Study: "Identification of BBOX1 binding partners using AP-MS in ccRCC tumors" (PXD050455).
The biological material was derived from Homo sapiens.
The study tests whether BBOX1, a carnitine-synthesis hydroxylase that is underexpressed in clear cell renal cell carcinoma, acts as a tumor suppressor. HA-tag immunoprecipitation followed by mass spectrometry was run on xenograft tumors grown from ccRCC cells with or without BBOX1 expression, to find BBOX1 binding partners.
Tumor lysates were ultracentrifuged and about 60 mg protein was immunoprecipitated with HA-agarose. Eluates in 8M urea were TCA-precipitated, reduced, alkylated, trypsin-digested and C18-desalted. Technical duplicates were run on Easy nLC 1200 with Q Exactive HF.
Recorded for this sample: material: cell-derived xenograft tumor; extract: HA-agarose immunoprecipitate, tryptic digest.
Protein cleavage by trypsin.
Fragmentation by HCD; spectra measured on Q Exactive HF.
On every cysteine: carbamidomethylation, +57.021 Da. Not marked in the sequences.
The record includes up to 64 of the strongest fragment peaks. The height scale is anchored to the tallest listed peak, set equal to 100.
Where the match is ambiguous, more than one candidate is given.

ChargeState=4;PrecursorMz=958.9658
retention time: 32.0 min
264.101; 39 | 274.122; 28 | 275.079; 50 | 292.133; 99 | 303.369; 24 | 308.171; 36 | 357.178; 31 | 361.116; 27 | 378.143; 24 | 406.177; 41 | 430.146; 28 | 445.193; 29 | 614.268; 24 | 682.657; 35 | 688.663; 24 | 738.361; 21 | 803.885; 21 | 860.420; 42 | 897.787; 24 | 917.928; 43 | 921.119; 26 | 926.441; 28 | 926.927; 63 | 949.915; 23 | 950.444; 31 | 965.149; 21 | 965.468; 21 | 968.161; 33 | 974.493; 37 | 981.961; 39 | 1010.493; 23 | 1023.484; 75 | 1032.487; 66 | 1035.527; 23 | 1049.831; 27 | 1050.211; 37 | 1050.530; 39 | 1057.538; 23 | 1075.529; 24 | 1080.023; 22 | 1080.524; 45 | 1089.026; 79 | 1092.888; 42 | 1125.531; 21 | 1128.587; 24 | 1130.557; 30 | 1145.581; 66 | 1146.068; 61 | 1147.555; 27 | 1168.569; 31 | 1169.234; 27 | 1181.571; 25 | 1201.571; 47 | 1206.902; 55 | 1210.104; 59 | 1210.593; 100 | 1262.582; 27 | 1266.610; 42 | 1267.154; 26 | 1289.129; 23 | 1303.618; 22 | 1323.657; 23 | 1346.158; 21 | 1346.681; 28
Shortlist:
- TIDDLEEKLAQAKEENVGLHQTLDQTLNELNCI + a potassium ion in place of a proton (+37.956 Da) (site open) 0.40
Peaks accounted for:
  292.133 y2
  406.177 y3
  1289.129 y22²⁺
  1168.569 y30³⁺
  1206.902 y31³⁺
  445.193 b4
  1057.538 b9
  1128.587 b10
  1346.158 b24²⁺
  897.787 b24³⁺
  274.122 y2-H2O
  926.441 b8-H2O